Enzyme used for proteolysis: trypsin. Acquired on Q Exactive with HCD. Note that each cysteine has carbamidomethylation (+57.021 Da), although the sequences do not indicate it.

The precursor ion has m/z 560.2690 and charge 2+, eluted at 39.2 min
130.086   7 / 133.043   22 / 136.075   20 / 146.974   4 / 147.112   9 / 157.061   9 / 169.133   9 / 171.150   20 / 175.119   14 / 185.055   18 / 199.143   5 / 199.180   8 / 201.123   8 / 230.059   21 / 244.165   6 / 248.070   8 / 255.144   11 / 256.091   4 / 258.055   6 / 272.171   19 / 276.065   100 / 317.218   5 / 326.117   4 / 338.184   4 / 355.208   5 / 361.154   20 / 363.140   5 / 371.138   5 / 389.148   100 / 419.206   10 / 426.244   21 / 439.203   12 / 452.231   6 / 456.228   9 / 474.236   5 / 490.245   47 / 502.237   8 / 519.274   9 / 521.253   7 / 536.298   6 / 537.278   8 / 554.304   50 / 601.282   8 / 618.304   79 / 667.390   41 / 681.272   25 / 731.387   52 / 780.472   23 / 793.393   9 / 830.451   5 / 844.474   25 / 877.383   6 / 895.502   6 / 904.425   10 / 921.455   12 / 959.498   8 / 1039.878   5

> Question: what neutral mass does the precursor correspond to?
M = (m/z − 1.00728) × 2 = 1118.523 Da.

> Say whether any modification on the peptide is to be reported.
Yes, namely oxidation on M7.

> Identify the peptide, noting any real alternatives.
CDLLQAM(ox)PR [very strong, 99%]

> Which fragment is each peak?
389.15 b3, 276.07 b2, 618.30 y5, 731.39 y6, 554.30 y5-CH4SO, 490.25 y4, 667.39 y6-CH4SO, 844.47 y7, 780.47 y7-CH4SO, 133.04 a1, 426.24 y4-CH4SO, 361.15 a3, 272.17 y2, 175.12 y1, 255.14 y2-NH3, 419.21 y3, 248.07 a2, 502.24 b4, 959.50 y8, 601.28 y5-NH3, 258.06 b2-H2O, 895.50 y8-CH4SO, 371.14 b3-H2O, 355.21 y3-CH4SO, 474.24 a4

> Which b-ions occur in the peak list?
b2, b3 and b4.

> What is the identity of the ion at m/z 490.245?
The signal at m/z 490.245 is annotated y4: the last 4 residues (AMPR), charge 1+.

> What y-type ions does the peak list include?
y1, y2, y3, y4, y5, y6, y7 and y8.